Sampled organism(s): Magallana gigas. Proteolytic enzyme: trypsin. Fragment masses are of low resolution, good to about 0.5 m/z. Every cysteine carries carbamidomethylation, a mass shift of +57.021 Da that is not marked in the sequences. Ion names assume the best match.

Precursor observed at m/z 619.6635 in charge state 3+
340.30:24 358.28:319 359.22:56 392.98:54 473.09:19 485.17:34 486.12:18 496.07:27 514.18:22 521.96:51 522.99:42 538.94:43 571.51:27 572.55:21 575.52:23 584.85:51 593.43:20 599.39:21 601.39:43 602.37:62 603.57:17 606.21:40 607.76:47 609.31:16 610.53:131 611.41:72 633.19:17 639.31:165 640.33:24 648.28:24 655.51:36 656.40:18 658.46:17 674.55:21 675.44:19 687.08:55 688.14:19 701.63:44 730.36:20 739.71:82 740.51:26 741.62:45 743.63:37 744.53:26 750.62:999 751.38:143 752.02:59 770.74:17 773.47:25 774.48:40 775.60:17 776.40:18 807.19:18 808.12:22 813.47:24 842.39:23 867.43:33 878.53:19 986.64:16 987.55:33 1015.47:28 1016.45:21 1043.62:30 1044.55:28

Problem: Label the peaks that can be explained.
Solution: 358.28 is y(4), 359.22 is y(4)+i, 485.17 is b(5), 601.39 is y(6), 687.08 is y(13)^2, 743.63 is y(14)^2, 750.62 is b(14)^2, 867.43 is b(9)

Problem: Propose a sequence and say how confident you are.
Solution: AGDKLPAVDLFEKDPGGK (prob. 0.99)

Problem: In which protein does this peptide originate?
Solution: Peroxiredoxin-5 (CGI_10027917, K1R7F8), residues 5 to 22.

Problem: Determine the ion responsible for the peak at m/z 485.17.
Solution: Peak at m/z 485.17, assigned b(5): the first 5 residues (AGDKL), charge 1+.